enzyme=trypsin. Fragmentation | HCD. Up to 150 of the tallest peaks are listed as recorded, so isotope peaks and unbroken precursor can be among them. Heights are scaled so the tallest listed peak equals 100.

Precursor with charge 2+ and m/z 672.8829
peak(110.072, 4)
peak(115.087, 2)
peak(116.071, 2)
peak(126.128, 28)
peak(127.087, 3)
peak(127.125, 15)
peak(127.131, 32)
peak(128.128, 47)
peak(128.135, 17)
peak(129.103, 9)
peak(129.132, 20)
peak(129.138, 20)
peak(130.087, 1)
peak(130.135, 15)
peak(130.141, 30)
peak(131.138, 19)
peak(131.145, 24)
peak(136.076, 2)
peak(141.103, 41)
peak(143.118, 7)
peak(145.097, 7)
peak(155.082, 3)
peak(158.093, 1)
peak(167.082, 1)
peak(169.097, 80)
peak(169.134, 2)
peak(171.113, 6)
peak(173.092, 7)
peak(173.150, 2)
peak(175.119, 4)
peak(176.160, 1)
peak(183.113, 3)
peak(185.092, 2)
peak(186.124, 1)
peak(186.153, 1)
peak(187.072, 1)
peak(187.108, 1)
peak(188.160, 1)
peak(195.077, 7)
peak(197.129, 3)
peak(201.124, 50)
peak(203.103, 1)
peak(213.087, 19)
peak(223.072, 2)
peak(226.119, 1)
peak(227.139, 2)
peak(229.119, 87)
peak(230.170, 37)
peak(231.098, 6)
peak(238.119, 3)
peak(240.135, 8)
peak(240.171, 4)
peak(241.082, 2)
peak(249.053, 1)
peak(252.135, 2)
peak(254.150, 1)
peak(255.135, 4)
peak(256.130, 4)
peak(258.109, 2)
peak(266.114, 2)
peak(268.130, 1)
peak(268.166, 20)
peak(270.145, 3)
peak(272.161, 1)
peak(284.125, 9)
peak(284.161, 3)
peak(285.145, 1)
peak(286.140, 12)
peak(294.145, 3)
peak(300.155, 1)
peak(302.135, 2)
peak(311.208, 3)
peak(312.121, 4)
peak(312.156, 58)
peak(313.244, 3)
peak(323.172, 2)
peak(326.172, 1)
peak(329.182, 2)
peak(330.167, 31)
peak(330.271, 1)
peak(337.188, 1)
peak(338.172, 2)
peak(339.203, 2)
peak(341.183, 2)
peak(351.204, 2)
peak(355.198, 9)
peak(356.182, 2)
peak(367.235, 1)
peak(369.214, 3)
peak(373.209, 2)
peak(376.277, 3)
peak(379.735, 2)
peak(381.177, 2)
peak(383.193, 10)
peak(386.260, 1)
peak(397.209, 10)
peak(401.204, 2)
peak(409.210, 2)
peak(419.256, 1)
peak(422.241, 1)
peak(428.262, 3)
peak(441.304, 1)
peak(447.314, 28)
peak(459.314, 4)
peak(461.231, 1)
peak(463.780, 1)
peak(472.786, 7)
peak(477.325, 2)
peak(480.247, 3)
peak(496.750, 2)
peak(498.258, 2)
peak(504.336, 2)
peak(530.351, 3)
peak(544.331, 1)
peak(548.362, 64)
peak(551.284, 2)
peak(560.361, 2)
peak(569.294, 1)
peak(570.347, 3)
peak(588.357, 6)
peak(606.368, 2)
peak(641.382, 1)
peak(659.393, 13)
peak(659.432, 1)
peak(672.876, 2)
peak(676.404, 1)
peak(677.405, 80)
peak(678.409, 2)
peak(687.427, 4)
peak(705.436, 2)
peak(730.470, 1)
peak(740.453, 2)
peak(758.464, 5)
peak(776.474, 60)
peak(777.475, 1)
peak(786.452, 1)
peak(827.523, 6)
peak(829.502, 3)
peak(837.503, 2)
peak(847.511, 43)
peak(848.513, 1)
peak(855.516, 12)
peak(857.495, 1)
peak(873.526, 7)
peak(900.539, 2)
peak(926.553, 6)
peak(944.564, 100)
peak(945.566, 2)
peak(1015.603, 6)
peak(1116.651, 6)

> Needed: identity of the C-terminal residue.
It is alanine (A).

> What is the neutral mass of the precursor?
Subtract 1.00728 from the m/z and multiply the result by 2: 1343.751 Da.

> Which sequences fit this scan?
VETAPAVETK(tmt)A
Match probability: 0.99

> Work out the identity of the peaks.
reporter 126.13
reporter 127.13
reporter 127.13
reporter 128.13
reporter 128.14
reporter 129.13
reporter 129.14
reporter 130.14
reporter 130.14
reporter 131.14
reporter 131.15
int AP-CO 141.10
int AV-CO 143.12
int TA-CO 145.10
int TA-H2O 155.08
int AP 169.10
int AV 171.11
int TA 173.09
a(2) 201.12
int ET-CO 203.10
int ET-H2O 213.09
b(2) 229.12
intact tag 230.17
int ET 231.10
int APA 240.14
int TAP-H2O 252.14
int PAV 268.17
int TAP 270.15
int ETA-H2O 284.13
int AVE 300.16
int ETA 302.14
b(3)-H2O 312.16
b(3) 330.17
int APAV 339.20
int TAPA 341.18
a(4) 373.21
y(5)-H2O++ 379.74
b(4)-H2O 383.19
int PAVE 397.21
b(4) 401.20
int TK(tmt)-H2O 441.30
y(2) 447.31
int TK(tmt) 459.31
y(7)-H2O++ 463.78
y(7)++ 472.79
b(5)-H2O 480.25
b(5) 498.26
y(3)-H2O 530.35
y(3) 548.36
b(6)-H2O 551.28
b(6) 569.29
int ETK(tmt)-H2O 570.35
int ETK(tmt) 588.36
y(4)-H2O 659.39
y(4) 677.41
y(4) isotope 678.41
int VETK(tmt) 687.43
y(5)-H2O 758.46
y(5) 776.47
y(5) isotope 777.48
y(6)-H2O 829.50
y(6) 847.51
y(6) isotope 848.51
int PAVETK(tmt) 855.52
y(7)-H2O 926.55
y(7) 944.56
y(7) isotope 945.57
y(8) 1015.60
y(9) 1116.65